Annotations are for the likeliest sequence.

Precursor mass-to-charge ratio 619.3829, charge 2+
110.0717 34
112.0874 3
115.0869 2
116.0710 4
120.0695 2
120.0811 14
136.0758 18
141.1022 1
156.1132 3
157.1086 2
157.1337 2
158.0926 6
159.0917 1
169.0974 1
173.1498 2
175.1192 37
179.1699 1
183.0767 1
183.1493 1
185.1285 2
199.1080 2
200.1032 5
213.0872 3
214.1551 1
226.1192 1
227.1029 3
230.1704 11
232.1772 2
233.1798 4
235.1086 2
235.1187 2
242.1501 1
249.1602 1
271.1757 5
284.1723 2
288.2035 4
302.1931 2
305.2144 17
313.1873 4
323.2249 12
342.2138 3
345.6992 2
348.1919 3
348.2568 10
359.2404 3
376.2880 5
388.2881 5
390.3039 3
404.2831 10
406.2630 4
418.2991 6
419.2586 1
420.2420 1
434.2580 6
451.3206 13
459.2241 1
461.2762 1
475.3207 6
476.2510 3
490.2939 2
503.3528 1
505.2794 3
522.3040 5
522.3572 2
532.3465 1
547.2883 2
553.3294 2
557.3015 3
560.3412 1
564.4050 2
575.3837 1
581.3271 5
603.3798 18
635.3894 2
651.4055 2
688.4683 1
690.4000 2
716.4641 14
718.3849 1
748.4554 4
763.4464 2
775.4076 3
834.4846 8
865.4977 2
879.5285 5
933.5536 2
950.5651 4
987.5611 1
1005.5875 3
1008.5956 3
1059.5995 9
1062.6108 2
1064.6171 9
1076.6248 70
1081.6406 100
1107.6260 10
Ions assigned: 112.0874 imm(R-NH3), 136.0758 imm(Y), 157.1086 y1-H2O, 158.0926 y1-NH3, 175.1192 y1, 271.1757 y2-NH3, 288.2035 y2, 305.2144 whole tag, 313.1873 int(AQI), 342.2138 y3-NH3, 348.1919 int(IYA), 359.2404 y3, 376.2880 a1, 404.2831 b1, 461.2762 int(IYAI), 475.3207 b2, 476.2510 int(AQIY), 505.2794 y4-NH3, 522.3040 y4, 575.3837 a3, 603.3798 b3, 635.3894 y5, 688.4683 a4, 716.4641 b4, 763.4464 y6, 834.4846 y7, 879.5285 b5, 950.5651 b6
Best match: (tmtpro)-VAQIYAIR
Estimated confidence: almost certain
Mods: a TMTpro tag on the N-terminus
Elemental formula: C51[13C]7H97N13[15N]2O14
Calculated mass: 1236.7515 Da
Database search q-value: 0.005
From protein: Small ribosomal subunit protein uS9 (RPS16, P62249)
Precursor neutral mass: 1236.751 Da
Residues whose order the peaks leave open: none

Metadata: Sample organism: Homo sapiens. The digestion used trypsin. Instrument: Q Exactive HF-X. Fragment m/z values are singly charged equivalents where a charge could be assigned, and as recorded otherwise.